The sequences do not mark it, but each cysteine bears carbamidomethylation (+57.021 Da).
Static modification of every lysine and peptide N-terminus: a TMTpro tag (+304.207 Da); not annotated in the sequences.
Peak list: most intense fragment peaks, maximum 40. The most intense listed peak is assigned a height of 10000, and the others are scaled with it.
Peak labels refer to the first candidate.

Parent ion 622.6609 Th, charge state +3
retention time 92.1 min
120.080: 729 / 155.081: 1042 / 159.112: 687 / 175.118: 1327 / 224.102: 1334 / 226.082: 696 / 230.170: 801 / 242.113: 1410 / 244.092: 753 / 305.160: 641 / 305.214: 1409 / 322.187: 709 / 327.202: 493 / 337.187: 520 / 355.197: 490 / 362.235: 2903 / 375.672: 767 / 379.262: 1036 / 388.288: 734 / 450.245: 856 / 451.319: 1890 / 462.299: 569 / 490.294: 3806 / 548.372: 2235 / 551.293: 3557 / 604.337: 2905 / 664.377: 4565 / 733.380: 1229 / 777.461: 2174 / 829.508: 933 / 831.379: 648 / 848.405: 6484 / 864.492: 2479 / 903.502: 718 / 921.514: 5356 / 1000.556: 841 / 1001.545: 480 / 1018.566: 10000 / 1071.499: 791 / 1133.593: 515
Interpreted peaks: 175.118 is y1 +R | 322.187 is y2 +F | 450.245 is y3 +Q | 551.293 is y4 +T | 664.377 is y5 +L | 777.461 is y6 +L | 864.492 is y7 +S | 921.514 is y8 +G | 1018.566 is y9 +P | 1133.593 is y10 +D | 362.235 is b1 +G | 490.294 is b2 +Q | 604.337 is b3 +N | 733.380 is b4 +E | 848.405 is b5 +D | 305.160 is y2-17 | 903.502 is y8-18 | 1000.556 is y9-18 | 1001.545 is y9-17 | 831.379 is b5-17 | 1071.499 is b8-18 | 462.299 is a2 | 155.081 is int(PG) | 224.102 is int(PGS-18) | 226.082 is int(NE-18) | 242.113 is int(PGS) | 244.092 is int(NE) | 355.197 is int(PGSL) | 120.080 is F immonium | 305.214 is whole tag
Ranked matches: {"GQNEDPGSLLTQFR": 0.99}
Formula: C74[13C]7H129N21[15N]2O27
Theoretical neutral mass: 1864.9604 Da
Precursor mass error: +0.3 ppm
Share of listed intensity explained: 86%
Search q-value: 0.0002
Protein match: Amino acid transporter heavy chain SLC3A2 (Slc3a2, P10852)
Position in protein: 404-417
Order taken from the database: none

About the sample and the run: The sample analysed here came from Mus musculus. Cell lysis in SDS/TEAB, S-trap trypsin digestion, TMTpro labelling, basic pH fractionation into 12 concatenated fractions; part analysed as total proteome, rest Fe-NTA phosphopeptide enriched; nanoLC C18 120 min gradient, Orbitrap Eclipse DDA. Recorded for this sample: material: chondrocytes; extract: phosphopeptide enriched (Fe-NTA); fraction: 11. The digesting enzyme was trypsin.